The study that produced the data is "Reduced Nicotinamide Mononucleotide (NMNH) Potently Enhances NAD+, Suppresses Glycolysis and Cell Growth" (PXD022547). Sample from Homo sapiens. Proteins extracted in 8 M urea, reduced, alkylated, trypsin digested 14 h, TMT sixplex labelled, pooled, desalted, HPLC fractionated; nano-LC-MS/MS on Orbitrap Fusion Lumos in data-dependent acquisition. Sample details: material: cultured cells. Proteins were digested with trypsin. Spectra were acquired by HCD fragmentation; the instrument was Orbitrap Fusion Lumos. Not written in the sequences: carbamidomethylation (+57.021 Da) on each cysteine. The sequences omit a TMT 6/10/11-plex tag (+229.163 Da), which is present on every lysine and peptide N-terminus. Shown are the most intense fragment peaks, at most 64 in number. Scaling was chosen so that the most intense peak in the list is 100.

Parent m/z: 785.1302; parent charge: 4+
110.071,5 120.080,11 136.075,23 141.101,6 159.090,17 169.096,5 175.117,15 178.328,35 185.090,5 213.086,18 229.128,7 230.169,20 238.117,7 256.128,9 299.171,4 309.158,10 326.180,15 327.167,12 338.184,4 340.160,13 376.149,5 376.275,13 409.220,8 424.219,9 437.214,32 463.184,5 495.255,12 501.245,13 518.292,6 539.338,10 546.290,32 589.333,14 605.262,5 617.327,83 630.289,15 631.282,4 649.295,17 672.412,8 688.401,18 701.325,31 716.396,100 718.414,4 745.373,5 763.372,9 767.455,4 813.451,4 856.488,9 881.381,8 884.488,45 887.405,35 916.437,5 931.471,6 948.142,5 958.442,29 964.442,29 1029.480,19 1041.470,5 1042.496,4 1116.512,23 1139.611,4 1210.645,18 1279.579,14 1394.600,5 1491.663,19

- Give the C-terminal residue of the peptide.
  Residue: arginine (R).

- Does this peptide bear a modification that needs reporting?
  No, none.

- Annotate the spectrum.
  y1 at 175.12, y2 at 338.18, y3 at 501.25, y4 at 630.29, y5 at 701.33, y6 at 887.41, y7 at 958.44, y8 at 1029.48, y9 at 1116.51, y10 at 1279.58, y11 at 1394.60, y12 at 1491.66, y17^2 at 964.44, b3 at 546.29, b4 at 617.33, b5 at 716.40, b6 at 813.45, b7 at 884.49, b10 at 1139.61, b11 at 1210.65, y10-18^2 at 631.28, a3 at 518.29, a4 at 589.33, a5 at 688.40, a7 at 856.49, internal PA-28 at 141.10, internal PA at 169.10, internal PD at 213.09, internal PTG-18 at 238.12, internal PTG at 256.13, internal QAV at 299.17, internal PPGG at 309.16, internal APTG at 327.17, internal PGGQ at 340.16, internal PDY at 376.15, internal PAPTG at 424.22, internal PPGGQ at 437.21, internal PDYS at 463.18, internal PAPTGA at 495.26, imm(Y) at 136.08, imm(W) at 159.09, tag ion at 230.17

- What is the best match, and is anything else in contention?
  1. MGQAVPAPTGAPPGGQPDYSAAWAEYYR: 99%

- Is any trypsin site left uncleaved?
  No missed sites.